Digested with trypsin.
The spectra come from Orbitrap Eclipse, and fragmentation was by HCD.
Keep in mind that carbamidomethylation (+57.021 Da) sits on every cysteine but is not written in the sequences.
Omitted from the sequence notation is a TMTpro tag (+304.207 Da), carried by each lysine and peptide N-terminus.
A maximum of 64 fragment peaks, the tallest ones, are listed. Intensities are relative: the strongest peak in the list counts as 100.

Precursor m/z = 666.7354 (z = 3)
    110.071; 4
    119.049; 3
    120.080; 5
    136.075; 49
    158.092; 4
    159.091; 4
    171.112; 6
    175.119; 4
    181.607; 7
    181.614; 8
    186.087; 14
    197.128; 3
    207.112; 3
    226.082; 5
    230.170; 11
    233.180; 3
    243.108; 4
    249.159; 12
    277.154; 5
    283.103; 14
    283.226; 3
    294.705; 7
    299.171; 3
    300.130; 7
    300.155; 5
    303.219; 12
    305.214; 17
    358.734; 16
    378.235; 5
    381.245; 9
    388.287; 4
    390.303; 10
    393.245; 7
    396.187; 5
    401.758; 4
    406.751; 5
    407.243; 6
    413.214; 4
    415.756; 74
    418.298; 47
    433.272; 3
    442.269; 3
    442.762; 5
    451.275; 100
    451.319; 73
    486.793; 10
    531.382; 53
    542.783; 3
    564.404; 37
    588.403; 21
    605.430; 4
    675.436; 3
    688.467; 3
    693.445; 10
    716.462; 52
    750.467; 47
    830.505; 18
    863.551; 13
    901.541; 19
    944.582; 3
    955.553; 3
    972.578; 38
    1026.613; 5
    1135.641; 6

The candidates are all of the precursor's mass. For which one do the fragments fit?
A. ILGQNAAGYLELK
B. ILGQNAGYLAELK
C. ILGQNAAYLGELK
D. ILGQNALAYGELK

Candidate C: ILGQNAAYLGELK.

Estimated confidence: 0.99
Fragment ions: 136.075 is imm Y, 158.092 is internal GQ-28, 171.112 is internal LG, 186.087 is internal GQ, 243.108 is internal QN, 249.159 is internal YL-28, 277.154 is internal YL, 299.171 is internal LGQ, 300.130 is internal GQN, 300.155 is internal LGE, 305.214 is tag ion, 390.303 is a_1, 413.214 is internal LGQN, 418.298 is b_1, 451.319 is y_1, 531.382 is b_2, 564.404 is y_2, 588.403 is b_3, 675.436 is y_3-18, 688.467 is a_4, 693.445 is y_3, 716.462 is b_4, 750.467 is y_4, 830.505 is b_5, 863.551 is y_5, 901.541 is b_6, 944.582 is a_7, 955.553 is b_7-17, 972.578 is b_7, 1026.613 is y_6, 1135.641 is b_8